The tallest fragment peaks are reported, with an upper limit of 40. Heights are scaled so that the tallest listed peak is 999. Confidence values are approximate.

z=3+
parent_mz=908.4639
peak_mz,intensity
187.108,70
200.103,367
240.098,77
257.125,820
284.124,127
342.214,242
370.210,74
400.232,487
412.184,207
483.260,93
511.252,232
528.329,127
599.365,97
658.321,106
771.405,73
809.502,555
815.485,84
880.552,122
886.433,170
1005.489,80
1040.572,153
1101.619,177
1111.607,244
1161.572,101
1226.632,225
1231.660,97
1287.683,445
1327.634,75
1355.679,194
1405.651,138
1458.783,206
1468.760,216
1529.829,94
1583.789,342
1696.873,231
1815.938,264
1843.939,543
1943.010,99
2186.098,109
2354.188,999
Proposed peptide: AQGLPADQVFLDLEDAC[Carbamidomethyl]APLAKPGAR, 99%
PTMs: carbamidomethylation on C17
Monoisotopic mass: 2722.3749 Da
Backbone bonds with an ion: 17 of 25
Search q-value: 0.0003
Protein match: Malyl-CoA lyase (mcl1, A0ABY3Z085)
Species: Streptomyces rimosus
Precursor neutral mass: 2722.370 Da
Stretches of unproven order: A1-Q2, P5-A6, D7-Q8, C17-A18, P19-L20, P23-R26
Explained peaks:
200.10  b2
240.10  b3-17
257.13  b3
284.12  internal PAD
342.21  a4
370.21  b4
400.23  y4
412.18  internal PADQ
511.25  internal PADQV
528.33  y5
599.37  y6
658.32  internal PADQVF
809.50  y8
1040.57  y10
1111.61  y11
1226.63  y12
1355.68  y13
1468.76  y14
1583.79  y15
1696.87  y16
1843.94  y17
1943.01  y18
2186.10  y20
2354.19  y22

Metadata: The analysed material came from Streptomyces rimosus subsp. rimosus. Experimental condition: material: cells. Proteolytic enzyme: trypsin. Instrument: Q Exactive HF. Peaks come from MaxQuant's processed lists, in which most multiply charged fragments are given as 1+.